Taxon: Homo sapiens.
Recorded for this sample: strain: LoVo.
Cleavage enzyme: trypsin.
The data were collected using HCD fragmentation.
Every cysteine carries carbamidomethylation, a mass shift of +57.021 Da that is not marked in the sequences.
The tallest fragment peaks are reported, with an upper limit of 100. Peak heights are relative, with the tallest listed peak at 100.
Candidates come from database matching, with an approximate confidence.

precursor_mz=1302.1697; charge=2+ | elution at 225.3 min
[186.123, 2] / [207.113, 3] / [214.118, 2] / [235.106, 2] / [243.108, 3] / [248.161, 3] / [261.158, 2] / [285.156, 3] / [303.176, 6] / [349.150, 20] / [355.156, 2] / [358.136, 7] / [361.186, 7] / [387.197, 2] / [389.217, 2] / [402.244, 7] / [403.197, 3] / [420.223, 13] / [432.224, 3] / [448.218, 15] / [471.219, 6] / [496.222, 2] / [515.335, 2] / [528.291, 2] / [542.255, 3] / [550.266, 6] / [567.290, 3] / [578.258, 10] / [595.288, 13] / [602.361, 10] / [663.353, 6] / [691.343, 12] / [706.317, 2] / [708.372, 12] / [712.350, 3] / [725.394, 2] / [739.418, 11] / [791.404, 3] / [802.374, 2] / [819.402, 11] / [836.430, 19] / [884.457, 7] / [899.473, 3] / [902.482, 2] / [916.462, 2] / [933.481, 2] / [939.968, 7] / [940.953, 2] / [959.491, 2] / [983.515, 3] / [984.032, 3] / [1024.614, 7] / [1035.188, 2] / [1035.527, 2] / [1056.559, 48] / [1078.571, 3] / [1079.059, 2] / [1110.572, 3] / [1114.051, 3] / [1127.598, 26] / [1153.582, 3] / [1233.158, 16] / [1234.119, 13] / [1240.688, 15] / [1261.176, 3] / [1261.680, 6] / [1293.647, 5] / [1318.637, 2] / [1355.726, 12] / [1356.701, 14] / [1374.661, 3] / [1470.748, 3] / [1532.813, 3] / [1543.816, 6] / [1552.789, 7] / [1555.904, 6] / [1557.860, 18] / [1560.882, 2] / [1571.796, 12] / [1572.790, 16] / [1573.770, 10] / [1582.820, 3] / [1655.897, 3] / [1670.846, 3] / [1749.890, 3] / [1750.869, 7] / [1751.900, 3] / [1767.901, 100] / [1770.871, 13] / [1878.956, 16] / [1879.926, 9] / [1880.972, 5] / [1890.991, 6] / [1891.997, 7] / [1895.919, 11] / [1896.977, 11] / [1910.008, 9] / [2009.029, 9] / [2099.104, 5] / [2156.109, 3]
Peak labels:
  186.12 internal-NV-CO
  207.11 a2
  214.12 internal-NV
  235.11 b2
  261.16 internal-FL
  285.16 internal-ANV
  303.18 y2
  349.15 b3
  361.19 internal-NVF
  389.22 internal-FLQ
  402.24 y3
  420.22 a4
  432.22 internal-ANVF
  448.22 b4
  515.34 y4
  567.29 a5
  578.26 b5-NH3
  595.29 b5
  602.36 y5
  691.34 b6-NH3
  708.37 b6
  739.42 y6
  819.40 b7-NH3
  836.43 b7
  884.46 y16^2
  902.48 y7
  916.46 b8-NH3
  933.48 b8
  939.97 y17-NH3^2
  959.49 y8
  1056.56 y9
  1078.57 y19^2
  1110.57 y10-NH3
  1127.60 y10
  1240.69 y11
  1293.65 parent-NH3^2
  1355.73 y12
  1470.75 y13
  1571.80 y14
  1572.79 y14 isotope
  1670.85 y15
  1749.89 y16-H2O
  1750.87 y16-NH3
  1767.90 y16
  1878.96 y17-NH3
  2009.03 y18
  2156.11 y19
Peptide matches:
  YANVFLQPVTDDIAPGYHSIVQR 99%
PTMs: none | Elemental formula: C119H179N31O35 | Calculated mass: 2602.3180 Da | Explained intensity: 64% | Cleavages seen: 20 of 22 | Protein: Bromodomain-containing protein 8 (BRD8, Q9H0E9) | Residues: 728-750 | Measured neutral mass: 2602.325 Da | Order taken from the database: Y1-A2, Q22-R23